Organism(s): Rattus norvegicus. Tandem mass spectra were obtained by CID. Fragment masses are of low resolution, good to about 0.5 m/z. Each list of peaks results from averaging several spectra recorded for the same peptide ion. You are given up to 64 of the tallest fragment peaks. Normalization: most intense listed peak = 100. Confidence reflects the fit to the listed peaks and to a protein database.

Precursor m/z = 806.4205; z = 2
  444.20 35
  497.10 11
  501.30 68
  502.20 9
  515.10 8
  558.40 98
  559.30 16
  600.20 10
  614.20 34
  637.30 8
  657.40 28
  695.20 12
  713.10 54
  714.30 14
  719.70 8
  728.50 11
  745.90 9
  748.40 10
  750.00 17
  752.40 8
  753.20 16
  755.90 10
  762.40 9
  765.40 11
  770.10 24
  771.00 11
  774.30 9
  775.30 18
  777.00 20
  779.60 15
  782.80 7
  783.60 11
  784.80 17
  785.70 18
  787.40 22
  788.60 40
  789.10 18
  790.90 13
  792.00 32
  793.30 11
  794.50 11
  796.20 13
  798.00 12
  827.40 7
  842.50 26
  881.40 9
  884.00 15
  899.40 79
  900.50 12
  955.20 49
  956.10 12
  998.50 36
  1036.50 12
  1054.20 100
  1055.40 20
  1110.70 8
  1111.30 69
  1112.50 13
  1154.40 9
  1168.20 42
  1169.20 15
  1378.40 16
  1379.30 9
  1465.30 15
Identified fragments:
y4: 444.20
y5: 501.30
y6: 558.40
y7: 657.40
y8: 728.50
y10: 842.50
y11: 899.40
y12: 998.50
y14: 1154.40
y18++: 750.00
b6: 515.10
b7: 614.20
b8: 713.10
b9: 770.10
b10: 827.40
b12: 955.20
b13: 1054.20
b14: 1111.30
y11-H2O: 881.40
b6-H2O: 497.10
b8-H2O: 695.20
b9-H2O: 752.40
b13-H2O: 1036.50
y5 isotope: 502.20
y6 isotope: 559.30
b9 isotope: 771.00
y11 isotope: 900.50
b12 isotope: 956.10
b14 isotope: 1112.50
Peptide: [Acetyl]-AADGTGVVGGGAVGGPLSK
Posterior probability: 0.99
Chemical formula: C68H114N20O25; Theoretical neutral mass: 1610.8264 Da; Share of listed intensity explained: 62%; Bond coverage: 12 of 18; From protein: Choline/ethanolamine kinase (Chkb, O54783)